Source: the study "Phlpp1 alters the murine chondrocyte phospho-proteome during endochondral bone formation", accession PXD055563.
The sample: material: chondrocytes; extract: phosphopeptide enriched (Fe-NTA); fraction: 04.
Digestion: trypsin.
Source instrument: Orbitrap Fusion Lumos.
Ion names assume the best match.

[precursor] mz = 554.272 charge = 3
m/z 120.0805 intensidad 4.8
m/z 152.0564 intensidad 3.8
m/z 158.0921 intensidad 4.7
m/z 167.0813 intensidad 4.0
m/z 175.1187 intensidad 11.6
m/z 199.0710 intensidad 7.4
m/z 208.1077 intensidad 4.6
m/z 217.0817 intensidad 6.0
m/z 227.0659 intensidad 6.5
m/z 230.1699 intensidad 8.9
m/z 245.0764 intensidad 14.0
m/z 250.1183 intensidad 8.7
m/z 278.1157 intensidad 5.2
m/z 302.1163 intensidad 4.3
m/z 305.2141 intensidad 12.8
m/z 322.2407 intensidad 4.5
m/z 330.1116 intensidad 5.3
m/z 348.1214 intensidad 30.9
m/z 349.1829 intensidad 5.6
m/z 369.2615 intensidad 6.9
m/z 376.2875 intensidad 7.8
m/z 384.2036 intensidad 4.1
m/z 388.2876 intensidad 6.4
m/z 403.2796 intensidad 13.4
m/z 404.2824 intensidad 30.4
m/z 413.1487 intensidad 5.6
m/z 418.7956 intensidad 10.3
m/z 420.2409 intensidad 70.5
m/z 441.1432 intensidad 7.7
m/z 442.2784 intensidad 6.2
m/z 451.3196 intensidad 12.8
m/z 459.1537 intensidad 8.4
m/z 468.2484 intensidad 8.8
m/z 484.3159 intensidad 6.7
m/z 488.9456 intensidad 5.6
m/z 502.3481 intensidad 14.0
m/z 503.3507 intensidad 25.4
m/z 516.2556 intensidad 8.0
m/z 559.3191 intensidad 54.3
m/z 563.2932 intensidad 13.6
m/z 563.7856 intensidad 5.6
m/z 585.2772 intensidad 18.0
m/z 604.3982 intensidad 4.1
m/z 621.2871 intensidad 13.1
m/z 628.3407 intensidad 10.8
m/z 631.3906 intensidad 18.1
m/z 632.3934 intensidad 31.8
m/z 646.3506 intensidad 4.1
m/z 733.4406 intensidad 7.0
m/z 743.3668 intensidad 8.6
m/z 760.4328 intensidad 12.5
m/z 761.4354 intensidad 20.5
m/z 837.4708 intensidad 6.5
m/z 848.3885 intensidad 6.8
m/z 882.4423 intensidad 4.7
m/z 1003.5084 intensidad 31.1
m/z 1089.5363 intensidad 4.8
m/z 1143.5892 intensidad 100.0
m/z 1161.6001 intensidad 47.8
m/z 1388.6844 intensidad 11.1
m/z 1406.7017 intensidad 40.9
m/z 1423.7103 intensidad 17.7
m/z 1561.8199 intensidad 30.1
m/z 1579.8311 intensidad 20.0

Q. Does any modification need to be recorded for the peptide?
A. Yes. Modification list: a TMTpro tag on the N-terminus and phosphorylation on S6.

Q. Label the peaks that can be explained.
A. 175.1187 y1 | 349.1829 y3 | 559.3191 y5 | 621.2871 y10(2+) | 420.2409 b1 | 468.2484 b5(2+) | 158.0921 y1-NH3 | 628.3407 y6-H3PO4 | 743.3668 y7-H3PO4 | 1143.5892 y10-H3PO4 | 646.3506 b3-H2O | 516.2556 int. PFRD | 120.0805 imm(F) | 305.2141 whole tag

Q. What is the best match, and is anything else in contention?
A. {"[TMTpro]-DPFRDS[Phospho]PLSSR": "99%"}

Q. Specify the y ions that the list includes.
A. y1, y3, y5 and y10.

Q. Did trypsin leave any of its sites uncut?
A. 1 found, after R4.